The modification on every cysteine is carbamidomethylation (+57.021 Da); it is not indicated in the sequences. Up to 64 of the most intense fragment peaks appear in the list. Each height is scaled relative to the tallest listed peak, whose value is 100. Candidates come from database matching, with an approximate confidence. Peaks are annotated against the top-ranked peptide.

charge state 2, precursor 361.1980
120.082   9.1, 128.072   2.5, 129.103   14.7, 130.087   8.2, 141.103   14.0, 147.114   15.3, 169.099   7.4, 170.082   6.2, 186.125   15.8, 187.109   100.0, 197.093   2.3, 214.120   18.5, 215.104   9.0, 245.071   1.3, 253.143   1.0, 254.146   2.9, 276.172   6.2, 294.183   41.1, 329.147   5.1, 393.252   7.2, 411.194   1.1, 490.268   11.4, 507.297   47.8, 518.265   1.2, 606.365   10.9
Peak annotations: y1 +K 147.114; y2 +F 294.183; y3 +V 393.252; y4 +N 507.297; y5 +V 606.365; b2 +N(deam)V 215.104; b3 +N 329.147; y1-H2O 129.103; y1-NH3 130.087; y2-H2O 276.172; y4-NH3 490.268; b2-H2O 197.093; b4-NH3 411.194; a2 187.109; internal VN-CO 186.125; internal VN 214.120; immonium F 120.082
Peptide candidates:
1. N(deam)VNVFK, 99%
Modifications: deamidation on N1 | Molecular formula: C33H52N8O10 | Calculated mass: 720.3806 Da | Mass error: +1.1 ppm | Matched intensity: 90% | Bonds covered: 5 of 5 | Protein match: L-lactate dehydrogenase B chain (LDHB, P07195) | Location: 114-119 | Species: Homo sapiens | Neutral mass: 720.381 Da

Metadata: The sample derives from Homo sapiens. Digestion: trypsin. The method of fragmentation was HCD.